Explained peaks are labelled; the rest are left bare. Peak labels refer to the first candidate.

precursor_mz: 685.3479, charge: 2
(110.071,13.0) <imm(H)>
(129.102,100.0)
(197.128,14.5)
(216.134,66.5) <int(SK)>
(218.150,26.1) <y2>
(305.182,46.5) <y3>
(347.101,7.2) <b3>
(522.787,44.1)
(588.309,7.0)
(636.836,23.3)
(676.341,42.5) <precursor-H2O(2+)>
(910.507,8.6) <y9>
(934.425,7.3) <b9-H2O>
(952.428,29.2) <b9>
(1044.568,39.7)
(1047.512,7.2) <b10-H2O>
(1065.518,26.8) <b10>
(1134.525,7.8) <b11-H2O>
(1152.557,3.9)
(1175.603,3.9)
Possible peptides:
1) EC[Carbamidomethyl]GLHAGNLISKA: 45%
2) EC[Carbamidomethyl]GLHAGNIISKA: 45%
These differ only by I and L, which have the same mass.
Observed mass: 1368.681 Da

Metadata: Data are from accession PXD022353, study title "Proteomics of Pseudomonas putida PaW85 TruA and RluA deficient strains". The sample was prepared from Pseudomonas putida KT2440. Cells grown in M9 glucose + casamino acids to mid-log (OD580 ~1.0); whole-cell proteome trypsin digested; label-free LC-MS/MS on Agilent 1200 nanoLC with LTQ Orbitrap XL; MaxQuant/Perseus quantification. Proteins were proteolysed with trypsin. MS instrument: LTQ Orbitrap XL.